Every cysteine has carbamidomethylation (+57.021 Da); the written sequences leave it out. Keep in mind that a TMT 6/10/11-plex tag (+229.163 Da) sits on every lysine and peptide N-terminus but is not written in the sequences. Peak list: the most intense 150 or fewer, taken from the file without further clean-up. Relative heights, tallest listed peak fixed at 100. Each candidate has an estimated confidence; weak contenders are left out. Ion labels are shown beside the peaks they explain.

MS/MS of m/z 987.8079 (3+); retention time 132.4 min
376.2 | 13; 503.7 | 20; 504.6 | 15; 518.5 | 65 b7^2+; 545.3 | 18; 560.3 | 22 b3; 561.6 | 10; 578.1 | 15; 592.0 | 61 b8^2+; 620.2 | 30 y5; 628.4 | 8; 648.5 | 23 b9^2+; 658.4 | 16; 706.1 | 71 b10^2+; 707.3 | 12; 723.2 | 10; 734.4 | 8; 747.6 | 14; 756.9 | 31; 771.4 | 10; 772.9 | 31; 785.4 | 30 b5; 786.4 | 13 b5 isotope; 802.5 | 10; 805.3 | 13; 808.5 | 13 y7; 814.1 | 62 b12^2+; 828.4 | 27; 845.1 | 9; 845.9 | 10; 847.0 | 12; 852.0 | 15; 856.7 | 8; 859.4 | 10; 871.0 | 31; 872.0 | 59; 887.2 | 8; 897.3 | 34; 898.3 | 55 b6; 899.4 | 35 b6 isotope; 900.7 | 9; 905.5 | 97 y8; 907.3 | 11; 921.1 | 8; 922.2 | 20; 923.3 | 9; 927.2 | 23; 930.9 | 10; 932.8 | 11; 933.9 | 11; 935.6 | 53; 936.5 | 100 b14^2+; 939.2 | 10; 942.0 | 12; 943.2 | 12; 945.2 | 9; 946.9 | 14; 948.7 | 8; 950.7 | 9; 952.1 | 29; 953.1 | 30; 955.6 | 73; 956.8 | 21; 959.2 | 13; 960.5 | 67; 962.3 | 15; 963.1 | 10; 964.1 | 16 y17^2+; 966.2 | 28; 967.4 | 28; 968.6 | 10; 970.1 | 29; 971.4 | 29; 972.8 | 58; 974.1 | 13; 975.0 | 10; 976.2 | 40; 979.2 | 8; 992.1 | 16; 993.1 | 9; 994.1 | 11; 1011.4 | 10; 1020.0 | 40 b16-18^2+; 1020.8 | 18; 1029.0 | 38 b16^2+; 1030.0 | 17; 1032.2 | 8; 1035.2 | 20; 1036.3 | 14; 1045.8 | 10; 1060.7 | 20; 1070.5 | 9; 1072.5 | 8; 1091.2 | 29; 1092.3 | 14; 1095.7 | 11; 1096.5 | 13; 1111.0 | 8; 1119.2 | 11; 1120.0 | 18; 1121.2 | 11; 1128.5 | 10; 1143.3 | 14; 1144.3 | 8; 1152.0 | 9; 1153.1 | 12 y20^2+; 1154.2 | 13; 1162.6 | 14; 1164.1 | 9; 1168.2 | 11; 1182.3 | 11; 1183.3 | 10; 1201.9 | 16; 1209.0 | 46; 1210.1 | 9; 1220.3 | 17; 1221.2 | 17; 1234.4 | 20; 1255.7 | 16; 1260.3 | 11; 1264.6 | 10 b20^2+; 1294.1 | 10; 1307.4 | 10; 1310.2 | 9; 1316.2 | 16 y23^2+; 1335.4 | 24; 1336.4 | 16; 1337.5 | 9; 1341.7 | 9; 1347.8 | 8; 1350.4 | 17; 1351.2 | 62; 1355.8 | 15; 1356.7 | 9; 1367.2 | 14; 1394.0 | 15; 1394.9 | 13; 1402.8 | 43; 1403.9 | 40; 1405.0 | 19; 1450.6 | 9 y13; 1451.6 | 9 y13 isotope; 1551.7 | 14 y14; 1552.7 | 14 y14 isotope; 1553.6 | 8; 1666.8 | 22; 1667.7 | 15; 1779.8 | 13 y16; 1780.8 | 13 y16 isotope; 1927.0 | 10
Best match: TQTPQLHFLDTDDEVSPTSWGDSR 0.99
Modifications: only the fixed ones; Monoisotopic mass: 2960.3991 Da; Backbone bonds with an ion: 16 of 23; Measured neutral mass: 2960.402 Da; Order taken from the database: Q2-T3, D13-E14, V15-S16, T18-S19, G21-R24

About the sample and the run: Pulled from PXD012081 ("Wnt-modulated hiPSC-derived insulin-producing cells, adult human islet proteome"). The material is from Homo sapiens. Recorded for this sample: run type: fraction series; material: hiPSC-derived pancreatic endocrine cells and adult pancreatic islets (mixed in TMT pool); extract: basic pH reversed-phase peptide fraction. Protease for the digest: trypsin. Data were collected with CID fragmentation on Orbitrap Fusion. Fragment m/z values are accurate only to about 0.5.